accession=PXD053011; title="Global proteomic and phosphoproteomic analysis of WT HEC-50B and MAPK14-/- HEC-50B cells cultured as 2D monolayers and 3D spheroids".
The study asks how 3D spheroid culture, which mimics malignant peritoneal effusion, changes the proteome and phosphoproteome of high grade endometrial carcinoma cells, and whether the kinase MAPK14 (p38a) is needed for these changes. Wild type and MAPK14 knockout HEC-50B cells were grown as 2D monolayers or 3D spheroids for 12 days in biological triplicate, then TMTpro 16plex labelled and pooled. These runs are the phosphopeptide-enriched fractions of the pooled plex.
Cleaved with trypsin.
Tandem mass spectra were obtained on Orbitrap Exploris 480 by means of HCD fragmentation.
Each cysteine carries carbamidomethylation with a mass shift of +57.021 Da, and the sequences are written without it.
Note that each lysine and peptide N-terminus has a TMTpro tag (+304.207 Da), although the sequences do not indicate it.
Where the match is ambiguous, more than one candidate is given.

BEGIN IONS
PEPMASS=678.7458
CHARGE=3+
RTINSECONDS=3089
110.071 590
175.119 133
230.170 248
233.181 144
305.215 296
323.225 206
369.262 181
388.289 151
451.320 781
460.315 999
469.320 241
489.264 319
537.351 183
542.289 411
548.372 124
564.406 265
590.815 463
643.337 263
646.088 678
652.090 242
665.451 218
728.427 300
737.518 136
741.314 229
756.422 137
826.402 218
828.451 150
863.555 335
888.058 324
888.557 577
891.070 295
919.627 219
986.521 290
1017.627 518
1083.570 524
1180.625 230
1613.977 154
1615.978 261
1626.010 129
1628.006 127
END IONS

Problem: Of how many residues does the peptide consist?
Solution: The peptide has 10 residues.

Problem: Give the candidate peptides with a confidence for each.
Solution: KLS(ph)PGPTTLK [firm, 99%]

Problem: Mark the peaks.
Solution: [(451.320, "y1"), (564.406, "y2"), (665.451, "y3"), (863.555, "y5"), (1017.627, "y7"), (737.518, "b1"), (369.262, "b1^2+"), (919.627, "b3-H3PO4"), (460.315, "b3-H3PO4^2+"), (537.351, "b5-H3PO4^2+"), (646.088, "parent-H3PO4^3+"), (305.215, "whole tag")]

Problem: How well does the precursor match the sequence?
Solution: The mass error is +2.4 ppm, as the calculated m/z is 678.7442.

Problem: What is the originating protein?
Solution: Ataxin-7-like protein 2 (ATXN7L2, Q5T6C5), residues 573 to 582.